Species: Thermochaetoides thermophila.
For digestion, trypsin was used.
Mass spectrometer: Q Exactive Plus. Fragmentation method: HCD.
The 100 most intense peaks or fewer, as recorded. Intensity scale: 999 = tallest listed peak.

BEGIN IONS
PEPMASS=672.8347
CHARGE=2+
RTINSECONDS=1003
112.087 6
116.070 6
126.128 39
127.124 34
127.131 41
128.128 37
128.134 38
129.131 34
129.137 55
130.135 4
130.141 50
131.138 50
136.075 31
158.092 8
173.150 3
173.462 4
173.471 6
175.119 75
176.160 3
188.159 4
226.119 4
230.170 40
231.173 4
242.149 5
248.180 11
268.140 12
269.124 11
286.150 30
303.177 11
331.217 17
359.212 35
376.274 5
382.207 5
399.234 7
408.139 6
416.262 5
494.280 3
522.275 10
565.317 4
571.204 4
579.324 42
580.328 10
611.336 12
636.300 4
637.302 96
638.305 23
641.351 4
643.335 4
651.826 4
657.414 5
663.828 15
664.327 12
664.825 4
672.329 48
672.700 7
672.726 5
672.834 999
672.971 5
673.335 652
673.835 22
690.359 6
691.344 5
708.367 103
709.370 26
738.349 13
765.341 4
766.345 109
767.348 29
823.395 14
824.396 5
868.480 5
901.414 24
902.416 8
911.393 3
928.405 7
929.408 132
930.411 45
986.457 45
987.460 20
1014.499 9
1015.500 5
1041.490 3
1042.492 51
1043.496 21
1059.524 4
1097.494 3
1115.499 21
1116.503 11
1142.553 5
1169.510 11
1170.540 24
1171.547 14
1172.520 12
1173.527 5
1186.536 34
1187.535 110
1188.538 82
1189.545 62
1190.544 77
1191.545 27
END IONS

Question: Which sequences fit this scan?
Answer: [+229.1629]-EYDEYIQR (99%)

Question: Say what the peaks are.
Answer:
175.119 → y(1)
303.177 → y(2)
416.262 → y(3)
579.324 → y(4)
708.367 → y(5)
823.395 → y(6)
986.457 → y(7)
359.212 → b(1)
522.275 → b(2)
637.302 → b(3)
766.345 → b(4)
929.408 → b(5)
1042.492 → b(6)
1170.540 → b(7)
158.092 → y(1)-17
286.150 → y(2)-17
399.234 → y(3)-17
690.359 → y(5)-18
691.344 → y(5)-17
911.393 → b(5)-18
331.217 → a(1)
494.280 → a(2)
738.349 → a(4)
901.414 → a(5)
1014.499 → a(6)
1142.553 → a(7)
663.828 → precursor-18^2
672.834 → precursor^2
242.149 → int. IQ
408.139 → int. YDE
571.204 → int. YDEY
112.087 → Imm-R-17
136.075 → Imm-Y
230.170 → tag ion
126.128 → reporter
127.124 → reporter
127.131 → reporter
128.128 → reporter
128.134 → reporter
129.131 → reporter
129.137 → reporter
130.135 → reporter
130.141 → reporter
131.138 → reporter
231.173 → tag ion 13C
580.328 → y(4) 13C
638.305 → b(3) 13C
664.327 → precursor-18^2 13C
664.825 → precursor-18^2 13C2
673.335 → precursor^2 13C
673.835 → precursor^2 13C2
709.370 → y(5) 13C
767.348 → b(4) 13C
824.396 → y(6) 13C
902.416 → a(5) 13C
930.411 → b(5) 13C
987.460 → y(7) 13C
1015.500 → a(6) 13C
1043.496 → b(6) 13C
1171.547 → b(7) 13C

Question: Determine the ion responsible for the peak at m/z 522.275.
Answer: For m/z 522.275, the assignment is b(2): the first 2 residues (EY), charge 1+.

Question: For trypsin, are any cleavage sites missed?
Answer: Zero missed sites.

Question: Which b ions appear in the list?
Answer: b1, b2, b3, b4, b5, b6 and b7.

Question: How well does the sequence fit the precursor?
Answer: The m/z should be 672.8353 in theory, so the error is -0.9 ppm.